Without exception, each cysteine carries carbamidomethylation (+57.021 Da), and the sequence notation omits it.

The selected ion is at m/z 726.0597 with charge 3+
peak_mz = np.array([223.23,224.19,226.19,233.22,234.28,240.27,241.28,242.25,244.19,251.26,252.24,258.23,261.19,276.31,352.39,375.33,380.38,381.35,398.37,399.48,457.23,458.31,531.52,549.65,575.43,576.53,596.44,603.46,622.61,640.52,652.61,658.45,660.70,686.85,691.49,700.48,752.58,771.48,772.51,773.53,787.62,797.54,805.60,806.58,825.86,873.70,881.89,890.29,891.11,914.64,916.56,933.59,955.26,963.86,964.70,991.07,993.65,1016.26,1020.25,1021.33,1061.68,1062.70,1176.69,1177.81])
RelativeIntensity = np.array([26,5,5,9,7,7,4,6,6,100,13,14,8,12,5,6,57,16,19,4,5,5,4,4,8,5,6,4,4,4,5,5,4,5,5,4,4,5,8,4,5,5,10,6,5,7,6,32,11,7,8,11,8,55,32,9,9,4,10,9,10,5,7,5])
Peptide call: HLFPYITKDKQTESLVEK
Confidence: 99%
Mods: none
Calculated mass: 2175.1576 Da
Share of listed intensity explained: 64%
Bond coverage: 12 of 17
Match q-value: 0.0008
Neutral mass: 2175.157 Da
Residues whose order the peaks leave open: P4-Y5, T7-K8, T12-E13, S14-L15, E17-K18
Peaks accounted for: y2 at 276.31, y3 at 375.33, y5 at 575.43, y7 at 805.60, y8 at 933.59, y9 at 1061.68, y9 2+ at 531.52, y10 at 1176.69, y15 2+ at 890.29, y16 2+ at 963.86, y17 2+ at 1020.25, b2 at 251.26, b3 at 398.37, b5 at 658.45, b6 at 771.48, b10 2+ at 622.61, y2-H2O at 258.23, y8-NH3 at 916.56, b2-H2O at 233.22, b3-H2O at 380.38, a2 at 223.23, b3-H2O 13C at 381.35, b3 13C at 399.48, y7 13C at 806.58, y9 13C at 1062.70, y10 13C at 1177.81

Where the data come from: This sample is of Gallus gallus origin. Protease used: trypsin. Mass spectrometer used: LTQ Orbitrap Velos. Fragment m/z values are accurate only to about 0.5.